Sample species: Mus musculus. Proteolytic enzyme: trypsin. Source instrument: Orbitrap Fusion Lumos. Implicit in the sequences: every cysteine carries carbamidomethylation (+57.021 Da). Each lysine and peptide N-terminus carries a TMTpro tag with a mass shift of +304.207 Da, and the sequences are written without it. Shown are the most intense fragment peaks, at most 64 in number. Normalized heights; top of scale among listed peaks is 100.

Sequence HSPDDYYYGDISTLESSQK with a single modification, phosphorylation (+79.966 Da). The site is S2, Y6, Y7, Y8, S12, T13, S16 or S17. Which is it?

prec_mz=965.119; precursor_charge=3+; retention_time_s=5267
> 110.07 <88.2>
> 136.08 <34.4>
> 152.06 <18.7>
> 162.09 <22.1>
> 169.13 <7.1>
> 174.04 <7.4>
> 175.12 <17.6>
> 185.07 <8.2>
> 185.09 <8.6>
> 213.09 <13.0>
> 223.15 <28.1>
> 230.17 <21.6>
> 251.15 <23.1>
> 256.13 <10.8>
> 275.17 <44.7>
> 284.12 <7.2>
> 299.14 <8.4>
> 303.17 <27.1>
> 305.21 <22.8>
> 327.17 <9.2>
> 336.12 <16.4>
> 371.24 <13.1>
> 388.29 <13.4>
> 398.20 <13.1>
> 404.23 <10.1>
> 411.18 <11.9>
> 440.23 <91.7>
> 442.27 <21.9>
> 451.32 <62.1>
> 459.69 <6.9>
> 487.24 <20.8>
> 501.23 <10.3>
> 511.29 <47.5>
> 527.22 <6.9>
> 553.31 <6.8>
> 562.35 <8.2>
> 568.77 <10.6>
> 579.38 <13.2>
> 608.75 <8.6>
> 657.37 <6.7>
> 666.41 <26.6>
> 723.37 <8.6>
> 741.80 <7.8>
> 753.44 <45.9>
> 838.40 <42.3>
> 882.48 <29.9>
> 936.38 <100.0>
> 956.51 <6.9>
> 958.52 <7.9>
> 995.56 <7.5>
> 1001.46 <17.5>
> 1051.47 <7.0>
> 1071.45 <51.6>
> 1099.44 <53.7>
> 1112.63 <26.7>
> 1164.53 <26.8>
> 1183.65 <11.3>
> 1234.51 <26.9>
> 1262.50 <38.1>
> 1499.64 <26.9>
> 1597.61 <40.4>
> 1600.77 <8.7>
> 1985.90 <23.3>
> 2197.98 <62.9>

The assignment to S2 agrees with b4++ at 411.18 and b5 at 936.38, while the assignment to Y6 does not. ion(s): b4++ at 411.18, b5 at 936.38 and b6 at 1099.44 | fits: S2 | does not fit: Y7. When tested against b5 at 936.38, b6 at 1099.44 and b7 at 1262.50, the placement at S2 holds and the placement at Y8 does not. S2 is the modified position, so the peptide reads HS[+79.9663]PDDYYYGDISTLESSQK.

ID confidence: 99%
Peak assignments:
mz,ion
110.07,imm. H
136.08,imm. Y
185.09,PD-CO internal
213.09,PD internal
305.21,cleaved tag
336.12,YGD internal
411.18,b4++
442.27,b1
451.32,y1
459.69,b5-H2O++
501.23,b6-H3PO4++
511.29,b2-H3PO4
562.35,y2-NH3
579.38,y2
666.41,y3
723.37,b4-H3PO4
741.80,b9++
753.44,y4
838.40,b5-H3PO4
882.48,y5
936.38,b5
995.56,y6
1001.46,b6-H3PO4
1071.45,a6
1099.44,b6
1164.53,b7-H3PO4
1183.65,y8
1234.51,a7
1262.50,b7
1499.64,b10-H3PO4
1597.61,b10